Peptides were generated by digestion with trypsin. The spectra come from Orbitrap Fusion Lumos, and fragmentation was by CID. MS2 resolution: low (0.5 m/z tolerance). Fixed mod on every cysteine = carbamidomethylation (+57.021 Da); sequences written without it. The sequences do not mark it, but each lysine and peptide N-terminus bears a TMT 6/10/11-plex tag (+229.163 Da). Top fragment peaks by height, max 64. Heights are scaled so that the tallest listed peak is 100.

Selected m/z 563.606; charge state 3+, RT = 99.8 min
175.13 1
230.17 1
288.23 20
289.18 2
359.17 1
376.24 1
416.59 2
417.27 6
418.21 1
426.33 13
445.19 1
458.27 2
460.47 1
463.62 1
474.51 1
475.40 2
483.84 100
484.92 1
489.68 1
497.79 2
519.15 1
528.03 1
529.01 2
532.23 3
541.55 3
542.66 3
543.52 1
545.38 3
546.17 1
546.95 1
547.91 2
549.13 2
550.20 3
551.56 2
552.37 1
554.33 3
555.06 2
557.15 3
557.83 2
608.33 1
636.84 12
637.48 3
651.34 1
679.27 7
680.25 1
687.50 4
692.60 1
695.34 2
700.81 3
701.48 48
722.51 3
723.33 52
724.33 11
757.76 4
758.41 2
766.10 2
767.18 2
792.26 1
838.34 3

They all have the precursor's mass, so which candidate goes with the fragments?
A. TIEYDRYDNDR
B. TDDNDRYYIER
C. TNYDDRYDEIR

The answer is C.

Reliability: 0.99
Marked peaks: y2 288.23; y6^2 426.33; y7^2 483.84; y4 532.23; b8^2 636.84; b9^2 701.48; b4 723.33; b4 isotope 724.33; b10^2 757.76; b5 838.34